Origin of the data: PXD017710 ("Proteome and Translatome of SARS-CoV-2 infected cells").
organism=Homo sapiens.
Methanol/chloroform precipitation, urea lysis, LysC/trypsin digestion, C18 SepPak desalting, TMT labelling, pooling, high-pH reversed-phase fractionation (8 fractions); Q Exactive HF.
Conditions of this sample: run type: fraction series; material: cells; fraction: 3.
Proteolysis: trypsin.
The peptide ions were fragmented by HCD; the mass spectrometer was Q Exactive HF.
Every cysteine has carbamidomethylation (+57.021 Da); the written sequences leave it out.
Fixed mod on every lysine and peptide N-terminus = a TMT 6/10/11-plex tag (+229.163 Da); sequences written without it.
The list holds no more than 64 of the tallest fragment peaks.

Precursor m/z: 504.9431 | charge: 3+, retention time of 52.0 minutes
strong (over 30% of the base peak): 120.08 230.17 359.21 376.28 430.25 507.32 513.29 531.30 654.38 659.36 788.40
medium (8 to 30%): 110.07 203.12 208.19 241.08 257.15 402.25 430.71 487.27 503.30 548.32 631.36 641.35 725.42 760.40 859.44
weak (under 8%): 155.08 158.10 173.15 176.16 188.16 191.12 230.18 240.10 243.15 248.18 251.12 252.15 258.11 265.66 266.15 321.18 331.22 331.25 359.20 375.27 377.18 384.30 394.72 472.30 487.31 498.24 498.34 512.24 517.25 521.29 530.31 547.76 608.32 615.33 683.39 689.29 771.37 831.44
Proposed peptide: EATQEAFMK (confident, 99%)
Modified residues: only the fixed ones; Formula: C61[13C]8H111N13[15N]2O20S; Calculated mass: 1511.8060 Da; Precursor mass error: +1.0 ppm; Species: Homo sapiens; Observed mass: 1511.807 Da; Residues whose order the peaks leave open: none
Fragment ions: {"120.08": "F immonium", "230.17": "cleaved tag", "240.10": "internal-QE-H2O", "258.11": "internal-QE", "331.22": "a1", "359.21": "b1", "376.28": "y1", "402.25": "a2", "430.25": "b2", "503.30": "a3", "507.32": "y2", "513.29": "b3-H2O", "531.30": "b3", "631.36": "a4", "641.35": "b4-H2O", "654.38": "y3", "659.36": "b4", "725.42": "y4", "760.40": "a5", "771.37": "b5-NH3", "788.40": "b5", "831.44": "a6", "859.44": "b6"}